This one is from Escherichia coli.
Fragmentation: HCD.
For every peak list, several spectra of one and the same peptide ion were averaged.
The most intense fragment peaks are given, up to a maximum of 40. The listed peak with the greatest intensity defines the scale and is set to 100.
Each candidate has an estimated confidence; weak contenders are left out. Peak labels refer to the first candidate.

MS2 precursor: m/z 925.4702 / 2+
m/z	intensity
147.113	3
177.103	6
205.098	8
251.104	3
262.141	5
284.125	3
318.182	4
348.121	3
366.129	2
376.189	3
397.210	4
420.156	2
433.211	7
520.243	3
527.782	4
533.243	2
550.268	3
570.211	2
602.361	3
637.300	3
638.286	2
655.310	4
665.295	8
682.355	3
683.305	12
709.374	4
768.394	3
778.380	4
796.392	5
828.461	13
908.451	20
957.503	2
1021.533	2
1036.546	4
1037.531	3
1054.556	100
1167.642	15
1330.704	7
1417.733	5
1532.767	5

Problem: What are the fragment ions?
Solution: 147.113 is y1, 262.141 is y2, 602.361 is y5, 828.461 is y7, 957.503 is y8, 1054.556 is y9, 527.782 is y9²⁺, 1167.642 is y10, 1330.704 is y11, 1417.733 is y12, 709.374 is y12²⁺, 1532.767 is y13, 205.098 is b2, 318.182 is b3, 433.211 is b4, 520.243 is b5, 683.305 is b6, 796.392 is b7, 1036.546 is y9-H2O, 1037.531 is y9-NH3, 665.295 is b6-H2O, 778.380 is b7-H2O, 177.103 is a2, 655.310 is a6, 768.394 is a7, 251.104 is int SY, 348.121 is int DSY-H2O, 366.129 is int DSY, 376.189 is int FLD, 682.355 is int PERAID

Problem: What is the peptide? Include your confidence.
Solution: GFLDSYIPEPERAIDK
Probability correct: 99%